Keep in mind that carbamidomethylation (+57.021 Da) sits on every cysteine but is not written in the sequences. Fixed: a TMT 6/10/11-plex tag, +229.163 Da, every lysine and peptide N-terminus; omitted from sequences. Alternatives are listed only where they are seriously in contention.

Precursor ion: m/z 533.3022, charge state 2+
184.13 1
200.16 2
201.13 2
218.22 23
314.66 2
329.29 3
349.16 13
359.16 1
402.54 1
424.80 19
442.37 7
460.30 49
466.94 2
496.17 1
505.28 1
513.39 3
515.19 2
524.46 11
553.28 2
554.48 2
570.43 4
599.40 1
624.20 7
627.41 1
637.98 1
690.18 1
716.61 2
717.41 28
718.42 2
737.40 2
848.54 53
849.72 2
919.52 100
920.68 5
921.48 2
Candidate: VIAGFMAQ, probability 0.99
Chemical formula: C46[13C]4H81N10[15N]O12S
Bond coverage: 7 of 7
Neutral mass: 1064.590 Da
Specificity: one end was not made by the enzyme
Peak annotations: 919.52: b7 | 848.54: b6 | 717.41: b5 | 218.22: y2 | 349.16: y3 | 524.46: parent-18^2+ | 442.37: b2 | 624.20: y6 | 920.68: b7 M+1 | 570.43: b4 | 513.39: b3 | 329.29: b1 | 849.72: b6 M+1 | 201.13: y2-17 | 718.42: b5 M+1 | 553.28: y5

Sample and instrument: The biological material was derived from Paratrimastix pyriformis. Sample conditions: material: cells; tmt channels: differential centrifugation subcellular fractions (LOPIT). Proteolysis was carried out with trypsin. The fragmentation method was CID, and the measurements were made on Orbitrap Fusion. MS2 resolution: low (0.5 m/z tolerance).